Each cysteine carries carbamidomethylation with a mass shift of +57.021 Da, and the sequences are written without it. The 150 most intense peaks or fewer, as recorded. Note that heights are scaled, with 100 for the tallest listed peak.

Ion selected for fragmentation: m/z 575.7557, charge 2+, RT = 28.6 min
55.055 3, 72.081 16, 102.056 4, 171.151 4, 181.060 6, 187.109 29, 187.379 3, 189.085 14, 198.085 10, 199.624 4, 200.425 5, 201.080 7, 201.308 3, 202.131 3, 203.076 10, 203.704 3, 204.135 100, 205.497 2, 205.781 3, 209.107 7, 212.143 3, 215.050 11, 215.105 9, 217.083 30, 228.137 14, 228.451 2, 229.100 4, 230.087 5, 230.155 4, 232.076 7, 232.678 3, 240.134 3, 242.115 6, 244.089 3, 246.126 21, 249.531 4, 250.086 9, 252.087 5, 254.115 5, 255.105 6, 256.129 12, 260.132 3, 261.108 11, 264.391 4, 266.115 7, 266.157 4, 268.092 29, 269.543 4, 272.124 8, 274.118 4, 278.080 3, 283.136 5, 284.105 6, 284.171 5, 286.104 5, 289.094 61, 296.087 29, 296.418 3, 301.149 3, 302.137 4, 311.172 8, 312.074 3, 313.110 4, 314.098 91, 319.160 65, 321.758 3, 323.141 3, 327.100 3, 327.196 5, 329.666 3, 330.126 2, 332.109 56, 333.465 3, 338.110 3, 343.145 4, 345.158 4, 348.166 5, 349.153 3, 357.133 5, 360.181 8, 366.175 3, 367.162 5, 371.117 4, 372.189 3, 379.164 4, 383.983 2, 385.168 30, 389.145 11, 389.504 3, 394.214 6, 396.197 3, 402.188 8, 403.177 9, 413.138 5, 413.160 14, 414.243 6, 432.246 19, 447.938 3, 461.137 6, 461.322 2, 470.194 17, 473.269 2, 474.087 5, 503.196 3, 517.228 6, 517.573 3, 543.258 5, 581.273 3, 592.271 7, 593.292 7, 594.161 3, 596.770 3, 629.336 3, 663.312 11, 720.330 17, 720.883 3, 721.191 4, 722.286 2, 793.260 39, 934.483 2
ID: ESDVGACLDGK
Certainty: confident
Modifications: only the fixed ones
Calculated mass: 1149.4972 Da
Matched intensity: 49%
Bond coverage: 8 of 10
From protein: Albumin (LOC106041911, A0A8B9EC57)
Location: 199-209
Ions assigned:
| m/z | ion |
|---|---|
| 204.135 | y2 |
| 319.160 | y3 |
| 432.246 | y4 |
| 592.271 | y5 |
| 663.312 | y6 |
| 720.330 | y7 |
| 217.083 | b2 |
| 332.109 | b3 |
| 187.109 | y2-NH3 |
| 301.149 | y3-H2O |
| 302.137 | y3-NH3 |
| 314.098 | b3-H2O |
| 413.160 | b4-H2O |
| 470.194 | b5-H2O |
| 102.056 | a1 |
| 189.085 | a2 |
| 232.076 | int AC |
| 272.124 | int DVG |
| 289.094 | int GAC |
| 345.158 | int ACL |
| 72.081 | imm(V) |

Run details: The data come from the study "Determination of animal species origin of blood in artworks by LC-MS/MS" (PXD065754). Experimental condition: extract: tryptic peptide digest. Protease for the digest: trypsin. Acquired on timsTOF HT.